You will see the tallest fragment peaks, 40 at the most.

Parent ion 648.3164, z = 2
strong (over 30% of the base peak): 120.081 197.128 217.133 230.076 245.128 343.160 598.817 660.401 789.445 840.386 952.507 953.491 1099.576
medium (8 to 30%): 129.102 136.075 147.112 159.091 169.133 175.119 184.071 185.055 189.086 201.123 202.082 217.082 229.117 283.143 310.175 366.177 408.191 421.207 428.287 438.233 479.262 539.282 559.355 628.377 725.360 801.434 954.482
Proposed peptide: NDILDWTQYK
Match confidence: confident
PTMs: none | Elemental formula: C59H86N14O19 | Monoisotopic mass: 1294.6194 Da | Error: -0.9 ppm | Share of listed intensity explained: 32% | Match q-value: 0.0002 | From protein: Glutamate 5-kinase (PRO1, P32264) | Position in protein: 112-121 | Precursor neutral mass: 1294.618 Da | Order not fixed by the main ion series: N1-D2
Fragment annotation:
147.112 y1
310.175 y2
438.233 y3
539.282 y4
725.360 y5
840.386 y6
230.076 b2
343.160 b3
129.102 y1-18
421.207 y3-17
202.082 a2
136.075 Imm-Y
159.091 Imm-W

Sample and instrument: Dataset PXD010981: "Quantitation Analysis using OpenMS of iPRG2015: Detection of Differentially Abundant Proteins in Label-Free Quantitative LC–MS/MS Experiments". Taxon: Saccharomyces cerevisiae. Sample conditions: strain: S288c (ATCC 204508); material: tryptic digest of whole cells with spiked-in protein digests; spike-in mixture: sample 1. The protease here was trypsin. Run on Q Exactive, fragmented with HCD.